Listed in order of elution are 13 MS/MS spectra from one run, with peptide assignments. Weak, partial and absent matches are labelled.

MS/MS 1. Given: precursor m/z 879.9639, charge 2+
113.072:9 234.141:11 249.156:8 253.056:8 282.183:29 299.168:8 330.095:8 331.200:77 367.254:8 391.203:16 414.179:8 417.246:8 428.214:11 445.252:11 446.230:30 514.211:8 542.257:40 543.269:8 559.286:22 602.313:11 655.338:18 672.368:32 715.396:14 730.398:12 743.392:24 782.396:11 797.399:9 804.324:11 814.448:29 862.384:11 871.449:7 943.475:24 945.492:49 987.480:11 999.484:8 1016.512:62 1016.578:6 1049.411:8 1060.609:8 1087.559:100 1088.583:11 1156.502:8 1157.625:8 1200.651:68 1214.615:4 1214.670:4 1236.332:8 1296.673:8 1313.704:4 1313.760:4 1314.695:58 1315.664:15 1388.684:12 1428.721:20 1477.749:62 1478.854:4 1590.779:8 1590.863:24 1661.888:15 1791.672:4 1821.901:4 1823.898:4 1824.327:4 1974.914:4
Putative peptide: PAIYNLAAETLGVDPSK, probability 0.99
Backbone bonds with an ion: 14 of 16
Fragment assignments:
| m/z | ion |
|---|---|
| 234.141 | y2 |
| 282.183 | b3 |
| 331.200 | y3 |
| 428.214 | y4-H2O |
| 445.252 | b4 |
| 446.230 | y4 |
| 542.257 | b5-NH3 |
| 559.286 | b5 |
| 602.313 | y6 |
| 655.338 | b6-NH3 |
| 672.368 | b6 |
| 715.396 | y7 |
| 814.448 | b8 |
| 871.449 | parent-NH3 2+ |
| 943.475 | b9 |
| 945.492 | y9 |
| 999.484 | y10-NH3 |
| 1016.512 | y10 |
| 1087.559 | y11 |
| 1157.625 | b11 |
| 1200.651 | y12 |
| 1296.673 | b13-NH3 |
| 1313.704 | b13 |
| 1314.695 | y13 |
| 1428.721 | b14 |
| 1477.749 | y14 |
| 1590.863 | y15 |
| 1661.888 | y16 |

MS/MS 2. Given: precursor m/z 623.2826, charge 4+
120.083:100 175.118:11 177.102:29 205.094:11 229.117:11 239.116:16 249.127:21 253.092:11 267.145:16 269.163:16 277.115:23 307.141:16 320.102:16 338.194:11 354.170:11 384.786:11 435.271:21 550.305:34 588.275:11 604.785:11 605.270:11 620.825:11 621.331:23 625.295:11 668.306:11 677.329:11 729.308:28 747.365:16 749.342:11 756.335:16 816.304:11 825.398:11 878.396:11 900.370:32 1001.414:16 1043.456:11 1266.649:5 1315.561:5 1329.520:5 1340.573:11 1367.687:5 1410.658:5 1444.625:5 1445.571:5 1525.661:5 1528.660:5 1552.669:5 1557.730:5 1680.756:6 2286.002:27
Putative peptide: not identified

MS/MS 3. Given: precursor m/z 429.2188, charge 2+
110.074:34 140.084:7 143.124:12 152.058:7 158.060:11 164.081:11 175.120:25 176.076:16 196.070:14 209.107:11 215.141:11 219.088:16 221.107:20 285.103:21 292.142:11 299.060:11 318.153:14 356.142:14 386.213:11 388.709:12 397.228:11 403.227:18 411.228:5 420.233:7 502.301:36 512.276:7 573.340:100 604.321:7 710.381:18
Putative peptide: M(+15.99)HAVIDR, probability 0.95; or MH(+15.99)AVIDR, probability 0.05
Backbone bonds with an ion: 5 of 6
Fragment assignments, assuming the first:
| m/z | ion |
|---|---|
| 110.074 | immonium H |
| 175.120 | y1 |
| 285.103 | b2 |
| 292.142 | b3-CH4SO |
| 356.142 | b3 |
| 403.227 | y3 |
| 502.301 | y4 |
| 573.340 | y5 |
| 710.381 | y6 |

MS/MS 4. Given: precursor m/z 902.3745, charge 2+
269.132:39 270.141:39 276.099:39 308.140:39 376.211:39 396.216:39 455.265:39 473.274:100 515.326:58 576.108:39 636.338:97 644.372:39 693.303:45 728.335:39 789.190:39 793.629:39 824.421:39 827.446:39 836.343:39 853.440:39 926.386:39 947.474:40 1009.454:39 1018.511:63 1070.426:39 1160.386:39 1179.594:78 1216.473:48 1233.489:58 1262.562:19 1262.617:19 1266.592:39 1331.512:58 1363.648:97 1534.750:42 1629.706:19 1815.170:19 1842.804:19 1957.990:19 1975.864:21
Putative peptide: no peptide assigned

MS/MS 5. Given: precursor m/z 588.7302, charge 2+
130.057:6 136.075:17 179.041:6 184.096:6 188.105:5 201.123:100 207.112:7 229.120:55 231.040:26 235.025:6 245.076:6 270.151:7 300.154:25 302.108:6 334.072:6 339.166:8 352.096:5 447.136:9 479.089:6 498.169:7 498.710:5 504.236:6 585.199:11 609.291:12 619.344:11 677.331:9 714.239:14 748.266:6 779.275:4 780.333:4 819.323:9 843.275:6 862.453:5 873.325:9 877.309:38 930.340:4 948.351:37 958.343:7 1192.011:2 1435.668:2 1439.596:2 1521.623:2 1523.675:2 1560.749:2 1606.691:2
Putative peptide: DLAYSC(+305.07)LS, probability 0.90
Backbone bonds with an ion: 4 of 7
Fragment assignments:
| m/z | ion |
|---|---|
| 136.075 | immonium Y |
| 201.123 | a2 |
| 229.120 | b2 |
| 300.154 | b3 |
| 714.239 | y4 |
| 877.309 | y5 |
| 930.340 | y6-H2O |
| 948.351 | y6 |
| 958.343 | b6 |

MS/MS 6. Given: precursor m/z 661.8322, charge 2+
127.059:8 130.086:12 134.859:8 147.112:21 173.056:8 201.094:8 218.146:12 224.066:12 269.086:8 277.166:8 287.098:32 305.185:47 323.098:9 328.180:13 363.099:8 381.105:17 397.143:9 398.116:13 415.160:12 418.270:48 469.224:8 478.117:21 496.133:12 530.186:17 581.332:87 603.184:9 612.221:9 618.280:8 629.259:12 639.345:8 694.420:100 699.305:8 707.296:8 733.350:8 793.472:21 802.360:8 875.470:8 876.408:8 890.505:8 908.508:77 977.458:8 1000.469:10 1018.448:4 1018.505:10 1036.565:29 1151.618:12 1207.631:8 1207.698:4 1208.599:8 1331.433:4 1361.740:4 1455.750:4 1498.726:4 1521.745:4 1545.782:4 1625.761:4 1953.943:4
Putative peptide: N(+0.98)GNQDVIYLSAK, probability 0.50; or N(+0.98)GNQDVLYLSAK, probability 0.50
Fragment assignments, assuming the first:
| m/z | ion |
|---|---|
| 130.086 | y1-NH3 |
| 147.112 | y1 |
| 173.056 | b2 |
| 218.146 | y2 |
| 269.086 | b3-H2O |
| 287.098 | b3 |
| 305.185 | y3 |
| 397.143 | b4-H2O |
| 415.160 | b4 |
| 418.270 | y4 |
| 530.186 | b5 |
| 581.332 | y5 |
| 612.221 | b6-NH3 |
| 629.259 | b6 |
| 694.420 | y6 |
| 793.472 | y7 |
| 890.505 | y8-H2O |
| 908.508 | y8 |
| 1000.469 | b9-H2O |
| 1036.565 | y9 |
| 1207.631 | y11 |

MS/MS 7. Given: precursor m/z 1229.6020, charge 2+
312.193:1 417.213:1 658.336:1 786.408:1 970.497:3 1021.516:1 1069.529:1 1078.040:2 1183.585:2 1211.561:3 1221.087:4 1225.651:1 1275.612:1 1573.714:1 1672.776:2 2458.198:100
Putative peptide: GRDTLGQEINVTC(+57.02)EVQQLLGNN, probability 0.90
Backbone bonds with an ion: 6 of 21
Fragment assignments:
| m/z | ion |
|---|---|
| 417.213 | y4 |
| 786.408 | y7 |
| 970.497 | b9 |
| 1021.516 | b18 2+ |
| 1069.529 | b19-NH3 2+ |
| 1078.040 | b19 2+ |
| 1183.585 | b11 |
| 1221.087 | parent-NH3 2+ |
| 1275.612 | y11 |
| 1573.714 | b14 |
| 1672.776 | b15 |
| 2458.198 | parent |

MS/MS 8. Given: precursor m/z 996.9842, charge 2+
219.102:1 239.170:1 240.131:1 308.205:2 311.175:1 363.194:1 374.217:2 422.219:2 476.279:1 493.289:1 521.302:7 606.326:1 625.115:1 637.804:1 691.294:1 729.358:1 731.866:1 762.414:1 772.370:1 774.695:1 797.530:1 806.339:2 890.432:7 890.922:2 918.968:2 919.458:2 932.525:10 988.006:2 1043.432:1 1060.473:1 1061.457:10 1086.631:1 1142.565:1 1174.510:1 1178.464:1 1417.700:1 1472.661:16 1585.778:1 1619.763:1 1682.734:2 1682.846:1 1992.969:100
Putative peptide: VGGPPLPSGGLPGTDN(+0.98)SDQAR, probability 0.95
Backbone bonds with an ion: 10 of 20
Fragment assignments:
| m/z | ion |
|---|---|
| 311.175 | b4 |
| 374.217 | y3 |
| 521.302 | b6 |
| 691.294 | y6 |
| 762.414 | b9 |
| 806.339 | y7 |
| 890.432 | y18 2+ |
| 932.525 | b11 |
| 1043.432 | y10-H2O |
| 1061.457 | y10 |
| 1174.510 | y11 |
| 1417.700 | b16 |
| 1472.661 | y15 |
| 1619.763 | b18 |
| 1992.969 | parent |

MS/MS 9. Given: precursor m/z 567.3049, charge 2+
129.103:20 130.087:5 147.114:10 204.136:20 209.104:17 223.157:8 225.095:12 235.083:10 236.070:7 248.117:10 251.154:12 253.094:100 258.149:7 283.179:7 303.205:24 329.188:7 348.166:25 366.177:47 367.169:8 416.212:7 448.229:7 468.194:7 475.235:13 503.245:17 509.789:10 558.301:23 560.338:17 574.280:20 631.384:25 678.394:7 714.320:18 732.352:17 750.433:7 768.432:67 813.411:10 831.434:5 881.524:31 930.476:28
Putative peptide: DHIHAGTVVGK, probability 0.99
Backbone bonds with an ion: 9 of 10
Fragment assignments:
| m/z | ion |
|---|---|
| 129.103 | y1-H2O |
| 130.087 | y1-NH3 |
| 147.114 | y1 |
| 204.136 | y2 |
| 209.104 | int(HA) |
| 223.157 | int(HI-CO) |
| 225.095 | a2 |
| 235.083 | b2-H2O |
| 251.154 | int(HI) |
| 253.094 | b2 |
| 258.149 | int(GTV) |
| 303.205 | y3 |
| 348.166 | b3-H2O |
| 366.177 | b3 |
| 416.212 | b8 2+ |
| 503.245 | b4 |
| 509.789 | y10 2+ |
| 558.301 | parent-H2O 2+ |
| 560.338 | y6 |
| 574.280 | b5 |
| 631.384 | y7 |
| 714.320 | b7-H2O |
| 732.352 | b7 |
| 750.433 | y8-H2O |
| 768.432 | y8 |
| 813.411 | b8-H2O |
| 881.524 | y9 |
| 930.476 | b9 |

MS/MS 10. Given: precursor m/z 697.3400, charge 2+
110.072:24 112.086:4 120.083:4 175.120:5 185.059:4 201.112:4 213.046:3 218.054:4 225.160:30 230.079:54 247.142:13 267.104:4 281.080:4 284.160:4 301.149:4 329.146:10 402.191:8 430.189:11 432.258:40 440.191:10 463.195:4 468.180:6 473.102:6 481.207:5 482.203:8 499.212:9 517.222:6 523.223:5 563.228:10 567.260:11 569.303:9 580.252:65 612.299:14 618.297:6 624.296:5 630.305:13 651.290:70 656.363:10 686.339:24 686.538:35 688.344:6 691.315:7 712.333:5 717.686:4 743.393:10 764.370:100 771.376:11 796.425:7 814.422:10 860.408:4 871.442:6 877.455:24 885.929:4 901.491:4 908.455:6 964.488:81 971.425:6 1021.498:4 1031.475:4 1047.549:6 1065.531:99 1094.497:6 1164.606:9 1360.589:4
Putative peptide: N(+0.98)NVTSIIAGC(+57.02)TSR, probability 0.75; or NN(+0.98)VTSIIAGC(+57.02)TSR, probability 0.25
Fragment assignments, assuming the first:
| m/z | ion |
|---|---|
| 112.086 | immonium R-NH3 |
| 175.120 | y1 |
| 230.079 | b2 |
| 301.149 | a3 |
| 329.146 | b3 |
| 430.189 | b4 |
| 499.212 | b5-H2O |
| 517.222 | b5 |
| 523.223 | y4 |
| 563.228 | y5-NH3 |
| 580.252 | y5 |
| 612.299 | b6-H2O |
| 630.305 | b6 |
| 651.290 | y6 |
| 688.344 | parent-H2O 2+ |
| 743.393 | b7 |
| 764.370 | y7 |
| 796.425 | b8-H2O |
| 814.422 | b8 |
| 871.442 | b9 |
| 877.455 | y8 |
| 964.488 | y9 |
| 1031.475 | b10 |
| 1065.531 | y10 |
| 1164.606 | y11 |

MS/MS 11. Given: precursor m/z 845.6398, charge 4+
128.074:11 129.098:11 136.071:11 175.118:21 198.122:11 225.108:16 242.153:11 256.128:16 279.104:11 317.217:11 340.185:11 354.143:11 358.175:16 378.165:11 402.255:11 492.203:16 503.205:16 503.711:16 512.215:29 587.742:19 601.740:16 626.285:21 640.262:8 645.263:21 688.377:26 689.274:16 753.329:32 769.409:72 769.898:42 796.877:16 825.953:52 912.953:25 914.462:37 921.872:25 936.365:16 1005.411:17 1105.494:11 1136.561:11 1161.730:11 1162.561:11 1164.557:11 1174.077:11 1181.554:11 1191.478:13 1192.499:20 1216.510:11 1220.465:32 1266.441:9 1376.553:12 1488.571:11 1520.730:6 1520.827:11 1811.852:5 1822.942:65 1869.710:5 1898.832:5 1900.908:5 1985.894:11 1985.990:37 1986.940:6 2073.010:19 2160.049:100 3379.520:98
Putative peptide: PQFDHQNS(+79.97)SVSSYGDLPELQRPETSPLDR, probability 0.50; or PQFDHQNSS(+79.97)VSSYGDLPELQRPETSPLDR, probability 0.35
Fragment assignments, assuming the first:
| m/z | ion |
|---|---|
| 175.118 | y1 |
| 198.122 | a2 |
| 340.185 | int(LPE) |
| 512.215 | b9-H3PO4 2+ |
| 601.740 | b10-H2O 2+ |
| 645.263 | b11-H2O 2+ |
| 753.329 | b6 |
| 769.409 | y13 2+ |
| 825.953 | y14 2+ |
| 914.462 | y8 |
| 921.872 | b16 2+ |
| 1164.557 | y21-H2O 2+ |
| 1220.465 | b10 |
| 1376.553 | b12-H2O |
| 1822.942 | y16 |
| 1985.990 | y17 |
| 2073.010 | y18 |
| 2160.049 | y19 |
| 3379.520 | parent |

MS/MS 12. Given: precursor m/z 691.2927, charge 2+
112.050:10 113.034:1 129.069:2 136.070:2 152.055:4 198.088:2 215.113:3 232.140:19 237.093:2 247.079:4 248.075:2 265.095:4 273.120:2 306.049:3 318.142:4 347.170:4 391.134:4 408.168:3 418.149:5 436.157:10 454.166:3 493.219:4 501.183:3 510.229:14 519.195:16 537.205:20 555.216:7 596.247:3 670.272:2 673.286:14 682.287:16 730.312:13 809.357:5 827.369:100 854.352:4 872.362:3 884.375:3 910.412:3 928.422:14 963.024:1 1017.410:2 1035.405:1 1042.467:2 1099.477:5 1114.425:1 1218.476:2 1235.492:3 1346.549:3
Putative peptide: EH(+15.99)GNTPGYYDGR, probability 0.75
Fragment assignments:
| m/z | ion |
|---|---|
| 215.113 | y2-NH3 |
| 232.140 | y2 |
| 265.095 | b2-H2O |
| 273.120 | int(GNT) |
| 318.142 | int(PGY) |
| 347.170 | y3 |
| 436.157 | b4-H2O |
| 454.166 | b4 |
| 510.229 | y4 |
| 537.205 | b5-H2O |
| 555.216 | b5 |
| 673.286 | y5 |
| 682.287 | parent-H2O 2+ |
| 730.312 | y6 |
| 809.357 | y7-H2O |
| 827.369 | y7 |
| 854.352 | b8-H2O |
| 872.362 | b8 |
| 910.412 | y8-H2O |
| 928.422 | y8 |
| 1017.410 | b9-H2O |
| 1035.405 | b9 |
| 1042.467 | y9 |
| 1099.477 | y10 |
| 1235.492 | y11-NH3 |

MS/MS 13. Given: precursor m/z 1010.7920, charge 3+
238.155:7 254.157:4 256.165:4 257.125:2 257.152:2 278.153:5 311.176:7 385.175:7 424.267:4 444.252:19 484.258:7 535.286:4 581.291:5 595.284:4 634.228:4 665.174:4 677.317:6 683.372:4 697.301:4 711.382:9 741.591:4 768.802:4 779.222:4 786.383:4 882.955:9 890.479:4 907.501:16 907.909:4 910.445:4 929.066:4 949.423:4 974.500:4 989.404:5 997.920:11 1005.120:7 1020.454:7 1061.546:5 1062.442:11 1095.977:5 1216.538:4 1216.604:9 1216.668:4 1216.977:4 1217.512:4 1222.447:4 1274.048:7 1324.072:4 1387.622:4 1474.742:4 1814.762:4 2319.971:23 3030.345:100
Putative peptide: GAQQVNLPVPEGC(+305.07)TDPVAENFDPTAR, probability 0.35
Fragment assignments:
| m/z | ion |
|---|---|
| 257.125 | b3 |
| 385.175 | int(DPTA) |
| 444.252 | y4 |
| 484.258 | b5 |
| 711.382 | b7 |
| 890.479 | b9-NH3 |
| 907.501 | b9 |
| 949.423 | y8 |
| 1005.120 | parent-NH3 3+ |
| 1062.442 | y17 2+ |
| 1216.604 | y11 |
| 1274.048 | y21 2+ |
| 1387.622 | y23 2+ |
| 1814.762 | b15 |
| 2319.971 | y19 |
| 3030.345 | parent |

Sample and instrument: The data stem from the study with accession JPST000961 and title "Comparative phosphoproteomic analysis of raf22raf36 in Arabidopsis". Organism: Arabidopsis thaliana. The study examines how the Raf-like kinases Raf36 and Raf22, which act downstream of SnRK2 kinases, shape abscisic acid (ABA) signalling in Arabidopsis. Phosphoproteomes of wild-type and raf22raf36-1 double mutant plants were compared to find proteins phosphorylated downstream of these kinases. Protease for the digest: trypsin. MS used: TripleTOF 5600.